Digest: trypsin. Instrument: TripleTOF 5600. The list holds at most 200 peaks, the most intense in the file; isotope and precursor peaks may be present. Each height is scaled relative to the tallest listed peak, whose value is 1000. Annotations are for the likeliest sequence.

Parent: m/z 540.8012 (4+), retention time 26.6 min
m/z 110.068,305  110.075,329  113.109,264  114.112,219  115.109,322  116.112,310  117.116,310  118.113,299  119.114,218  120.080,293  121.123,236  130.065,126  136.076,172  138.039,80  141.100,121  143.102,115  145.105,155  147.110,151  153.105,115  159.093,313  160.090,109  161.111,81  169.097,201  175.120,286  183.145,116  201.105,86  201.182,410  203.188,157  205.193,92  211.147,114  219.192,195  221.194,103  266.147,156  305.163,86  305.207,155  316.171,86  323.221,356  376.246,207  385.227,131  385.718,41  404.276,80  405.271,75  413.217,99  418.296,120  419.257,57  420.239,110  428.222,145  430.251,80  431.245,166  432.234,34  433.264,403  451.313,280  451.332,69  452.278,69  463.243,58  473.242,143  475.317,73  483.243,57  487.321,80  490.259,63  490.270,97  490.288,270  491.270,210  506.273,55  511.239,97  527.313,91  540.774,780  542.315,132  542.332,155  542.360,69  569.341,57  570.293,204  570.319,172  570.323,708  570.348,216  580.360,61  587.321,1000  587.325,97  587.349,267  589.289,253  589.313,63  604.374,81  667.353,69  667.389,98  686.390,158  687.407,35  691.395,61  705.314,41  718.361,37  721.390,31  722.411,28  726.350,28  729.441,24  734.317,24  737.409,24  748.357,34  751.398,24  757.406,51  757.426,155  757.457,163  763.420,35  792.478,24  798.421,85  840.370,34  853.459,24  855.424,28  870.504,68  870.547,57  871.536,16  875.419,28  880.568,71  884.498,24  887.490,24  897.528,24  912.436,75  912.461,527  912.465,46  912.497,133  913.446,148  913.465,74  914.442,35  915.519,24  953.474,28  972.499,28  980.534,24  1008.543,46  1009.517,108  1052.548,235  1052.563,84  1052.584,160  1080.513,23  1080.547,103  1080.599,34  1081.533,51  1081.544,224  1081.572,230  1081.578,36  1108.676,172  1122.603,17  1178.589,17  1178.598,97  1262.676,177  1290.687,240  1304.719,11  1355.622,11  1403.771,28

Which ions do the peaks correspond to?
570.323 is b3, 433.264 is b2, 115.109 is reporter ion, 116.112 is reporter ion, 117.116 is reporter ion, 110.068 is immonium H, 118.113 is reporter ion, 175.120 is y1, 113.109 is reporter ion, 1290.687 is b11, 121.123 is reporter ion, 1052.548 is a9, 114.112 is reporter ion, 119.114 is reporter ion, 376.246 is b1, 570.293 is y5-NH3, 686.390 is y6, 266.147 is PAP internal, 757.426 is y7, 428.222 is b6 2+, 473.242 is y4-NH3, 1009.517 is b8, 1080.547 is b9, 413.217 is PPAF internal, 667.389 is b4, 490.270 is y4, 587.325 is y5, 305.163 is y2-NH3, 798.421 is b5, 405.271 is a2, 870.504 is y8, 589.313 is b10 2+, 912.465 is b7, 1080.599 is prec 2+, 855.424 is b6, 1403.771 is b12, 884.498 is b16 2+

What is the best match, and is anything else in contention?
- (itraq8)-AGHPMGGPAPIIAVPPAFR [99%]

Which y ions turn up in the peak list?
y1, y4, y5, y6, y7 and y8.